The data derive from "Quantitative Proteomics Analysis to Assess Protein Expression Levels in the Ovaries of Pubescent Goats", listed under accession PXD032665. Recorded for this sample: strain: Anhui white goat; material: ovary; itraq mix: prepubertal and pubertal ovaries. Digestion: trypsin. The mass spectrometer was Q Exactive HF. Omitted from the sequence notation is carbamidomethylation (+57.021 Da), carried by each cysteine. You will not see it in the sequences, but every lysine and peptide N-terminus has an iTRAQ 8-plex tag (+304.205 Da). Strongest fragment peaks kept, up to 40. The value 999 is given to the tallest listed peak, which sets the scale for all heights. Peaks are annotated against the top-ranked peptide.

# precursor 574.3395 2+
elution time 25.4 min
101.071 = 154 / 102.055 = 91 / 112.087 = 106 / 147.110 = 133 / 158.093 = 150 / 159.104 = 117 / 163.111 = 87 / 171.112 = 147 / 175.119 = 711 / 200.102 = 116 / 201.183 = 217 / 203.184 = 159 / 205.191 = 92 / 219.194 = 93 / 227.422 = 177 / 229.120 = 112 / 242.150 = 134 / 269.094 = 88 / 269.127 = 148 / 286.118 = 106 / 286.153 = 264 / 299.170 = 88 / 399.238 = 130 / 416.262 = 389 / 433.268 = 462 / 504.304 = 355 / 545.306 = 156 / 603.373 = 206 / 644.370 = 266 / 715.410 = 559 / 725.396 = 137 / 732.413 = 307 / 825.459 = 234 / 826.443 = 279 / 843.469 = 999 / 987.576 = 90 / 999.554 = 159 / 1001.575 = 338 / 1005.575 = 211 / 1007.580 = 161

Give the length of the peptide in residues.
Residue count: 7.

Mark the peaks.
y1 = 175.119, y6 = 715.410, b1 = 433.268, y3 = 416.262, b2 = 504.304, b4 = 732.413, y5 = 644.370, y2-NH3 = 286.153, b3 = 603.373, y4 = 545.306, immonium Q = 101.071, y1-NH3 = 158.093, internal-AV = 171.112, internal-LQ = 242.150, y3-NH3 = 399.238, internal-VE = 229.120, immonium R-NH3 = 112.087, immonium E = 102.055

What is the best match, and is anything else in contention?
QAVELQR (95%)